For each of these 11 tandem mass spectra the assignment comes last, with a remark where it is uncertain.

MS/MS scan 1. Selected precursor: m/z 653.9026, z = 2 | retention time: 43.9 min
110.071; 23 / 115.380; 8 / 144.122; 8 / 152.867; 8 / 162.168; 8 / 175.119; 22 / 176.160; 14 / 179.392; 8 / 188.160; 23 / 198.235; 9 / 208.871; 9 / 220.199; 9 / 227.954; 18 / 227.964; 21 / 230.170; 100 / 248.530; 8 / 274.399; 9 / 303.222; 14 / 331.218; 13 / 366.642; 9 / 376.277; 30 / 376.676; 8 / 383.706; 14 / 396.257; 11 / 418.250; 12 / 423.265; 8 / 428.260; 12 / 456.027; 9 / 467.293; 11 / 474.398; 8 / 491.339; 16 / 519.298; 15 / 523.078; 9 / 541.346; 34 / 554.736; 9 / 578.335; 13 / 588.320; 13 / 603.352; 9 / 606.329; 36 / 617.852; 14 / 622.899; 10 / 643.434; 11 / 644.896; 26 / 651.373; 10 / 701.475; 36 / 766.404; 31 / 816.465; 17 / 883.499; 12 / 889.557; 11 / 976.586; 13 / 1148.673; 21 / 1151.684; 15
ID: (tmt)-K(tmt)NSTSRR, leaning
Matched peaks:
110.071; 23 ? / 115.380; 8 ? / 144.122; 8 ? / 152.867; 8 ? / 162.168; 8 ? / 175.119; 22 y1 / 176.160; 14 ? / 179.392; 8 ? / 188.160; 23 ? / 198.235; 9 ? / 208.871; 9 ? / 220.199; 9 ? / 227.954; 18 ? / 227.964; 21 ? / 230.170; 100 tag ion / 248.530; 8 ? / 274.399; 9 ? / 303.222; 14 ? / 331.218; 13 y2 / 366.642; 9 ? / 376.277; 30 ? / 376.676; 8 ? / 383.706; 14 ? / 396.257; 11 ? / 418.250; 12 y3 / 423.265; 8 ? / 428.260; 12 ? / 456.027; 9 ? / 467.293; 11 ? / 474.398; 8 ? / 491.339; 16 ? / 519.298; 15 y4 / 523.078; 9 ? / 541.346; 34 ? / 554.736; 9 ? / 578.335; 13 ? / 588.320; 13 y5-H2O / 603.352; 9 ? / 606.329; 36 y5 / 617.852; 14 ? / 622.899; 10 ? / 643.434; 11 ? / 644.896; 26 precursor-H2O++ / 651.373; 10 ? / 701.475; 36 b2 / 766.404; 31 ? / 816.465; 17 ? / 883.499; 12 ? / 889.557; 11 b4 / 976.586; 13 b5 / 1148.673; 21 ? / 1151.684; 15 ?

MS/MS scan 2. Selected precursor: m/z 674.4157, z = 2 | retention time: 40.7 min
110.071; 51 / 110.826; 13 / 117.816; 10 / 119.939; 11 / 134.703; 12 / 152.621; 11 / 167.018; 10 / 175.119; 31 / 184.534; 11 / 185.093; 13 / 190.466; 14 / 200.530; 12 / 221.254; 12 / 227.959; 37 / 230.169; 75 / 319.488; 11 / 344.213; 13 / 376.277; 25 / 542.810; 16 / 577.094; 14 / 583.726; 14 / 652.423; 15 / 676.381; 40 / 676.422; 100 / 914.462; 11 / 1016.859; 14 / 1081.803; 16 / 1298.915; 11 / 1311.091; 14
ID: not identified

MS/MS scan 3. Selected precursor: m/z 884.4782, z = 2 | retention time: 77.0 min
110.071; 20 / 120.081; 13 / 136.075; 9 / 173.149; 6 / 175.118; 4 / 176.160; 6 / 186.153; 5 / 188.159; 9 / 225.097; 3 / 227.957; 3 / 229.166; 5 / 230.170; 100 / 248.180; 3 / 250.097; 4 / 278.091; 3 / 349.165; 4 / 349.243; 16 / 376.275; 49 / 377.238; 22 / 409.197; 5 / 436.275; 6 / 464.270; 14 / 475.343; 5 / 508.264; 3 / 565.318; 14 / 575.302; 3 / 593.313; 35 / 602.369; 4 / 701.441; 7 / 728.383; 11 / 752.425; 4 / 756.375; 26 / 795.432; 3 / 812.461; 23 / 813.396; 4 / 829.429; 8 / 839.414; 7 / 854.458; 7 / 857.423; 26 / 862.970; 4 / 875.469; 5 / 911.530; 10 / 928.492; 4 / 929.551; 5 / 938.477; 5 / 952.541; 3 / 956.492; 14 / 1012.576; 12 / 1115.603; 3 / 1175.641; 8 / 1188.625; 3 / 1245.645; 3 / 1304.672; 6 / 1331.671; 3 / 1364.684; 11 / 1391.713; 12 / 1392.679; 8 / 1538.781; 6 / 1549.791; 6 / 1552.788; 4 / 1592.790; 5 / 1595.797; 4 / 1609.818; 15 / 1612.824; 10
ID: no reliable match

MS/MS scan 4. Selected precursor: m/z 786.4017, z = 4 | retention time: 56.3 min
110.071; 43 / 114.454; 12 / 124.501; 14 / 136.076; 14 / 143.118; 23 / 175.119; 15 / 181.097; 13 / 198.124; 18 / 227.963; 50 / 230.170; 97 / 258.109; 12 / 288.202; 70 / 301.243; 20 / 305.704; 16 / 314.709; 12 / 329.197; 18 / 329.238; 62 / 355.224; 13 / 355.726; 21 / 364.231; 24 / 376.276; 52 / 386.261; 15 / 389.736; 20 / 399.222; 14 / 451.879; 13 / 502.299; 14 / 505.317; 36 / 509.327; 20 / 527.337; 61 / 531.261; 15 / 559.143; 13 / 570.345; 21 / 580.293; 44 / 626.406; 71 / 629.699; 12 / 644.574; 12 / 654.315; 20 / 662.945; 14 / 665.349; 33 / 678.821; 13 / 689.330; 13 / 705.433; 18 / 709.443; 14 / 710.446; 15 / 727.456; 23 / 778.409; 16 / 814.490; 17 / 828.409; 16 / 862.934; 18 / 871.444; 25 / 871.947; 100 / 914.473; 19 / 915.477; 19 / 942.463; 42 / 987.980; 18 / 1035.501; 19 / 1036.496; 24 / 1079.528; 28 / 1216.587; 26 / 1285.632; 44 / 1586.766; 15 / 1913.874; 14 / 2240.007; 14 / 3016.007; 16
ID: unidentified

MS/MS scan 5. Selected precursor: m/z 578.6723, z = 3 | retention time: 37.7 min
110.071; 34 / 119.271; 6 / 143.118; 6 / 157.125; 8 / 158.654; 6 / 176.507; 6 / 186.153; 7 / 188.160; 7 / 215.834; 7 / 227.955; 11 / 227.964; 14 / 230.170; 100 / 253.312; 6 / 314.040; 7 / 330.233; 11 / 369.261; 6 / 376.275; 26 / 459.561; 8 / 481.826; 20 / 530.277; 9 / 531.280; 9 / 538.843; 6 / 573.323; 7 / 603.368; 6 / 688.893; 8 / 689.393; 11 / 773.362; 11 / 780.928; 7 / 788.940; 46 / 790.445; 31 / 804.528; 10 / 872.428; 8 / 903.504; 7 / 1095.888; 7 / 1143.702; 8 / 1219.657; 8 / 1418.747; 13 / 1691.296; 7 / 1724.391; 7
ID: (tmt)-QGDQDVEK(tmt)K(tmt), fairly confident
Matched peaks:
110.071; 34 ? / 119.271; 6 ? / 143.118; 6 ? / 157.125; 8 ? / 158.654; 6 ? / 176.507; 6 ? / 186.153; 7 ? / 188.160; 7 ? / 215.834; 7 ? / 227.955; 11 ? / 227.964; 14 ? / 230.170; 100 tag ion / 253.312; 6 ? / 314.040; 7 ? / 330.233; 11 a1 / 369.261; 6 ? / 376.275; 26 y1 / 459.561; 8 ? / 481.826; 20 ? / 530.277; 9 b3 / 531.280; 9 ? / 538.843; 6 y5++ / 573.323; 7 ? / 603.368; 6 ? / 688.893; 8 y8++ / 689.393; 11 y8++ iso1 / 773.362; 11 b5 / 780.928; 7 ? / 788.940; 46 ? / 790.445; 31 ? / 804.528; 10 ? / 872.428; 8 b6 / 903.504; 7 ? / 1095.888; 7 ? / 1143.702; 8 ? / 1219.657; 8 ? / 1418.747; 13 ? / 1691.296; 7 ? / 1724.391; 7 ?

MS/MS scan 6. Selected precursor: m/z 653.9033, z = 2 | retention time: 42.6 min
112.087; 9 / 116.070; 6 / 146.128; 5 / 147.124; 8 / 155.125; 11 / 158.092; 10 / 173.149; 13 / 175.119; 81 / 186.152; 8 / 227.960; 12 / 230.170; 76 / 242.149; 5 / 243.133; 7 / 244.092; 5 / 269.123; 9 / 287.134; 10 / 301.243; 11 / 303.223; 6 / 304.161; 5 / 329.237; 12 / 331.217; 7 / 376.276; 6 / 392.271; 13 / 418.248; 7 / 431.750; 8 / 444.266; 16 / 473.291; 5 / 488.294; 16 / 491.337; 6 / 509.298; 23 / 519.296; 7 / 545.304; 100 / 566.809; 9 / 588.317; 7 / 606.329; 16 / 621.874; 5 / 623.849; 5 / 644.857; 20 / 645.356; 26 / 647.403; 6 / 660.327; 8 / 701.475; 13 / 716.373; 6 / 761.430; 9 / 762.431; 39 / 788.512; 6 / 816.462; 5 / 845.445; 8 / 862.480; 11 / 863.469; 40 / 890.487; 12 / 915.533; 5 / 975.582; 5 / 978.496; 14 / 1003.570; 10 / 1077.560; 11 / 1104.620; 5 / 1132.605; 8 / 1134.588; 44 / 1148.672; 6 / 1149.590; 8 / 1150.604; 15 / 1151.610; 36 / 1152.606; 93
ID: (tmt)-K(tmt)NSTSRR, leaning
Matched peaks:
112.087; 9 imm. R-NH3 / 116.070; 6 ? / 146.128; 5 ? / 147.124; 8 ? / 155.125; 11 ? / 158.092; 10 y1-NH3 / 173.149; 13 ? / 175.119; 81 y1 / 186.152; 8 ? / 227.960; 12 ? / 230.170; 76 tag ion / 242.149; 5 ? / 243.133; 7 ? / 244.092; 5 ? / 269.123; 9 ? / 287.134; 10 ? / 301.243; 11 ? / 303.223; 6 ? / 304.161; 5 ? / 329.237; 12 ? / 331.217; 7 y2 / 376.276; 6 ? / 392.271; 13 ? / 418.248; 7 y3 / 431.750; 8 ? / 444.266; 16 ? / 473.291; 5 ? / 488.294; 16 ? / 491.337; 6 ? / 509.298; 23 ? / 519.296; 7 y4 / 545.304; 100 ? / 566.809; 9 ? / 588.317; 7 y5-H2O / 606.329; 16 y5 / 621.874; 5 ? / 623.849; 5 ? / 644.857; 20 ? / 645.356; 26 ? / 647.403; 6 ? / 660.327; 8 ? / 701.475; 13 b2 / 716.373; 6 ? / 761.430; 9 ? / 762.431; 39 ? / 788.512; 6 b3 / 816.462; 5 ? / 845.445; 8 ? / 862.480; 11 ? / 863.469; 40 ? / 890.487; 12 ? / 915.533; 5 ? / 975.582; 5 ? / 978.496; 14 ? / 1003.570; 10 ? / 1077.560; 11 ? / 1104.620; 5 ? / 1132.605; 8 ? / 1134.588; 44 ? / 1148.672; 6 ? / 1149.590; 8 ? / 1150.604; 15 ? / 1151.610; 36 ? / 1152.606; 93 ?

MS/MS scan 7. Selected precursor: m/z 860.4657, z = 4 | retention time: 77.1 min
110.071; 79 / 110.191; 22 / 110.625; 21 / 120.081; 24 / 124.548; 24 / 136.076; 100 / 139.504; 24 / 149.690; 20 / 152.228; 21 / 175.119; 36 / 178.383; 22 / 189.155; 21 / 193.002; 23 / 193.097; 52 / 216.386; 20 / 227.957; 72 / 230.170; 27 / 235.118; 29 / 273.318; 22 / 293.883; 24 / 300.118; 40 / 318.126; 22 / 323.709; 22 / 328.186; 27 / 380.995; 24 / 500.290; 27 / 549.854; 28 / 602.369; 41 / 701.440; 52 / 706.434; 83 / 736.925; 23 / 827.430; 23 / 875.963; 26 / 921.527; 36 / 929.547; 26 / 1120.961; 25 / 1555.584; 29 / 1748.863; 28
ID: no confident match

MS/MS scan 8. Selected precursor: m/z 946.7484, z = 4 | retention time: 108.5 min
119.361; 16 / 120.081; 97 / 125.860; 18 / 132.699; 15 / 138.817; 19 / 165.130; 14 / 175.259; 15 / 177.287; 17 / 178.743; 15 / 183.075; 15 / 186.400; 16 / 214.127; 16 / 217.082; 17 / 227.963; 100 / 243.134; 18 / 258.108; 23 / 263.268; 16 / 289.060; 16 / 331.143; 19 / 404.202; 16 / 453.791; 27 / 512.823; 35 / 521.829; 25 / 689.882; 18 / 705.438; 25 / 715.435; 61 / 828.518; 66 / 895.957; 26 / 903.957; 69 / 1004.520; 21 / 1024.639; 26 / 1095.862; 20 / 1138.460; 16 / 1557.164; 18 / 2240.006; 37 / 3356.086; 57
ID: unidentified

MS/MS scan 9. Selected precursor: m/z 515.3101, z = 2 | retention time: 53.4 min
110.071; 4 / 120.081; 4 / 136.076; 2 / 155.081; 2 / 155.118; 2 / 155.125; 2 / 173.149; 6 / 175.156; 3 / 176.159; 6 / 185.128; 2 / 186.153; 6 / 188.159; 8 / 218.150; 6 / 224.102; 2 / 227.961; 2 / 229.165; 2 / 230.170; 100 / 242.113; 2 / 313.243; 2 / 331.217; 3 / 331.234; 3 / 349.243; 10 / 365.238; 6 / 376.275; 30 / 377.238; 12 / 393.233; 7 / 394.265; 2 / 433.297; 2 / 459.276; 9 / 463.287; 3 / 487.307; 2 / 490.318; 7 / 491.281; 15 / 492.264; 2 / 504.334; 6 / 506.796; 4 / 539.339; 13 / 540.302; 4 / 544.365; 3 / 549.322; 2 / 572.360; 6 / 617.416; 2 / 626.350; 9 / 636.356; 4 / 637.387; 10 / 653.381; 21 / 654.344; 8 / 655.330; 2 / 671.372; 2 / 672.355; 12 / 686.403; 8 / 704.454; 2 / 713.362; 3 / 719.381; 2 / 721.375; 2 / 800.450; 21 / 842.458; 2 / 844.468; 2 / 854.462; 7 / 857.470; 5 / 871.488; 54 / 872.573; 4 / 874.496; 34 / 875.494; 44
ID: (ac)-AGRGRGGK(tmt), tentative
Matched peaks:
110.071; 4 ? / 120.081; 4 ? / 136.076; 2 ? / 155.081; 2 ? / 155.118; 2 ? / 155.125; 2 ? / 173.149; 6 ? / 175.156; 3 ? / 176.159; 6 ? / 185.128; 2 ? / 186.153; 6 ? / 188.159; 8 ? / 218.150; 6 ? / 224.102; 2 ? / 227.961; 2 ? / 229.165; 2 ? / 230.170; 100 tag ion / 242.113; 2 ? / 313.243; 2 ? / 331.217; 3 ? / 331.234; 3 ? / 349.243; 10 ? / 365.238; 6 ? / 376.275; 30 y1 / 377.238; 12 ? / 393.233; 7 ? / 394.265; 2 ? / 433.297; 2 y2 / 459.276; 9 ? / 463.287; 3 ? / 487.307; 2 ? / 490.318; 7 y3 / 491.281; 15 ? / 492.264; 2 ? / 504.334; 6 ? / 506.796; 4 precursor-NH3++ / 539.339; 13 ? / 540.302; 4 b5 / 544.365; 3 ? / 549.322; 2 ? / 572.360; 6 ? / 617.416; 2 ? / 626.350; 9 a7 / 636.356; 4 ? / 637.387; 10 ? / 653.381; 21 ? / 654.344; 8 b7 / 655.330; 2 ? / 671.372; 2 ? / 672.355; 12 ? / 686.403; 8 ? / 704.454; 2 ? / 713.362; 3 ? / 719.381; 2 ? / 721.375; 2 ? / 800.450; 21 ? / 842.458; 2 ? / 844.468; 2 ? / 854.462; 7 ? / 857.470; 5 ? / 871.488; 54 ? / 872.573; 4 ? / 874.496; 34 ? / 875.494; 44 ?

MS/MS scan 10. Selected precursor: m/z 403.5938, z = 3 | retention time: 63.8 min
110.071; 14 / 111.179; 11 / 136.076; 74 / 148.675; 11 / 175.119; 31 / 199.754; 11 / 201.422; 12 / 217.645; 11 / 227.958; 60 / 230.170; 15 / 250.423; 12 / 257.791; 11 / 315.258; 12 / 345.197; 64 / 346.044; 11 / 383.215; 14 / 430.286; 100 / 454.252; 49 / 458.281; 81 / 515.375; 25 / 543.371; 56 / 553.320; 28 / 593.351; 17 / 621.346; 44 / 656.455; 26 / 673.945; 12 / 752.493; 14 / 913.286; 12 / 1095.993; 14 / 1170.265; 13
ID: (tmt)-LSILVAAHR, fairly confident
Matched peaks:
110.071; 14 imm. H / 111.179; 11 ? / 136.076; 74 ? / 148.675; 11 ? / 175.119; 31 y1 / 199.754; 11 ? / 201.422; 12 ? / 217.645; 11 ? / 227.958; 60 ? / 230.170; 15 tag ion / 250.423; 12 ? / 257.791; 11 ? / 315.258; 12 a1 / 345.197; 64 ? / 346.044; 11 ? / 383.215; 14 y3 / 430.286; 100 b2 / 454.252; 49 y4 / 458.281; 81 ? / 515.375; 25 a3 / 543.371; 56 b3 / 553.320; 28 y5 / 593.351; 17 ? / 621.346; 44 ? / 656.455; 26 b4 / 673.945; 12 ? / 752.493; 14 ? / 913.286; 12 ? / 1095.993; 14 ? / 1170.265; 13 ?

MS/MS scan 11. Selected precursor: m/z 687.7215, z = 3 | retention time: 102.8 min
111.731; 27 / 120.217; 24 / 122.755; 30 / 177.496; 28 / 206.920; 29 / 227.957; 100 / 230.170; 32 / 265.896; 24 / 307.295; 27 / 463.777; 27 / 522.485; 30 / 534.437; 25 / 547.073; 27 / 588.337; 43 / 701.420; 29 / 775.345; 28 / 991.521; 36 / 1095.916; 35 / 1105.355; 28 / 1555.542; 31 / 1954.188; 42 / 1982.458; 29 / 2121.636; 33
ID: (tmt)-IMNLLQQALNYNQLR, tentative
Matched peaks:
111.731; 27 ? / 120.217; 24 ? / 122.755; 30 ? / 177.496; 28 ? / 206.920; 29 ? / 227.957; 100 ? / 230.170; 32 tag ion / 265.896; 24 ? / 307.295; 27 ? / 463.777; 27 ? / 522.485; 30 ? / 534.437; 25 ? / 547.073; 27 ? / 588.337; 43 b3 / 701.420; 29 b4 / 775.345; 28 ? / 991.521; 36 y8 / 1095.916; 35 ? / 1105.355; 28 ? / 1555.542; 31 ? / 1954.188; 42 ? / 1982.458; 29 ? / 2121.636; 33 ?

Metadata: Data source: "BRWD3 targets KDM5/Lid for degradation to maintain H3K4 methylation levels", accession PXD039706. Sampled organism(s): Drosophila melanogaster. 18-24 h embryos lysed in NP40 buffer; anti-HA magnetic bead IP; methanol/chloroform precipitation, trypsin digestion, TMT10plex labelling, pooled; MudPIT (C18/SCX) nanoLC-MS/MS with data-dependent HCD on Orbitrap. The sample: material: embryos; time: 18-24 h after egg laying; extract: anti-HA immunoprecipitation; mixed conditions: BRWD3-HA IP and Oregon-R control IP, 3 replicates each. enzyme=trypsin. Which instrument and fragmentation? Orbitrap Fusion and HCD.